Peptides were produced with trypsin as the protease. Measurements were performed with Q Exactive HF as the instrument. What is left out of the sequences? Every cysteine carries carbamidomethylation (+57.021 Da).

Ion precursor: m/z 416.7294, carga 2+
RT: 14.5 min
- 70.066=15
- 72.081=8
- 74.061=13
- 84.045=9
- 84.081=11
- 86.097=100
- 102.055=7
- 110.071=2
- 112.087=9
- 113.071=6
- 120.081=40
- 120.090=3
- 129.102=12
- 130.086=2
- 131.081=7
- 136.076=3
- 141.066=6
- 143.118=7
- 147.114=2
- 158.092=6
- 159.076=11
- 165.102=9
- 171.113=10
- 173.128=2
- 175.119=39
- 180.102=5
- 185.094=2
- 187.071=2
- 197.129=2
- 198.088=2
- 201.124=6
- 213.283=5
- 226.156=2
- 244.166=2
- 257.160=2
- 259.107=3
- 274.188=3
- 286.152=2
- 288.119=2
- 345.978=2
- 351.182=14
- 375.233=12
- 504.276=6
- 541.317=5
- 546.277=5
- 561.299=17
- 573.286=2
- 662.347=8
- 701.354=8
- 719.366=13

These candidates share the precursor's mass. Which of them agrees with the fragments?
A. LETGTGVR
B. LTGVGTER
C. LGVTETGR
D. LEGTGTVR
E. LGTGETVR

Option E. Tally of matched b and y ions: 3 for A, 3 for B, 4 for C, 4 for D and 8 for E.

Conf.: 0.99
Assigned peaks: 175.119 y1, 274.188 y2, 375.233 y3, 504.276 y4, 561.299 y5, 662.347 y6, 719.366 y7, 171.113 b2, 158.092 y1-NH3, 257.160 y2-NH3, 701.354 y7-H2O, 351.182 y7-H2O^2, 143.118 a2, 244.166 a3, 131.081 internal GT-CO, 141.066 internal GT-H2O, 159.076 internal GT, 173.128 internal TV-CO, 187.071 internal GE, 201.124 internal TV, 288.119 internal TGE, 72.081 V immonium, 74.061 T immonium, 84.045 E-H2O immonium, 86.097 L/I immonium, 102.055 E immonium, 112.087 R-NH3 immonium